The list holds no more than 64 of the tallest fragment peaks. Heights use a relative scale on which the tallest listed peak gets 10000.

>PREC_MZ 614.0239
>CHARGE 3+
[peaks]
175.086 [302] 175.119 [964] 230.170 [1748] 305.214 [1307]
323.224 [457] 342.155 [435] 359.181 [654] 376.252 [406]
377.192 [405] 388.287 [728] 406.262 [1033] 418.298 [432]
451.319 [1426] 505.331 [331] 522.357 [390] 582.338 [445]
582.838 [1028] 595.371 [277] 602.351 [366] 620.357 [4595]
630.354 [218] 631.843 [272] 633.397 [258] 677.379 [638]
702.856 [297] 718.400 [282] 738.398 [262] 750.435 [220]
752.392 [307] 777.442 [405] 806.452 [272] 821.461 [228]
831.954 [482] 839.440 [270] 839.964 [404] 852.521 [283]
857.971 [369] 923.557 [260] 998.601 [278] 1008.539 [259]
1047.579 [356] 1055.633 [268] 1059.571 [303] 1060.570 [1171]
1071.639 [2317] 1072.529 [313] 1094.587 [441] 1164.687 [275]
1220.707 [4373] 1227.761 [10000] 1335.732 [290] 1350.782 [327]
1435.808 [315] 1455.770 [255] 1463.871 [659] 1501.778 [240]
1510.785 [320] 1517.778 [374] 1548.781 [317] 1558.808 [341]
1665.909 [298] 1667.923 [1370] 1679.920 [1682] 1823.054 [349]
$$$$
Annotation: 175.119 (y1 +R); 377.192 (y2 +W(+15.99)); 1220.707 (y8); 1335.732 (y9 +D); 406.262 (b1 +(+304.21)-T); 505.331 (b2 +V); 620.357 (b3 +D); 677.379 (b4 +G); 1350.782 (b8); 1463.871 (b9 +L); 359.181 (y2-H2O); 602.351 (b3-H2O); 305.214 (tag ion)
Match: (+304.21)-TVDGPSGK(+304.21)LW(+15.99)R
Conf.: 90%
Calculated monoisotopic mass: 1839.0500 Da
Mass error: -0.1 ppm
Matched intensity: 31%
Measured neutral mass: 1839.050 Da
Order taken from the database: P5-K8

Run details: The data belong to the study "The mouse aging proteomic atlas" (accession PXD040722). Material from Mus musculus was analysed. Experimental condition: strain: C57BL/6J; genotype: wild type; mixed in run: ages 6, 15, 24 and 30 months. Cleaved with trypsin. What were the spectra measured on? Orbitrap Fusion Lumos.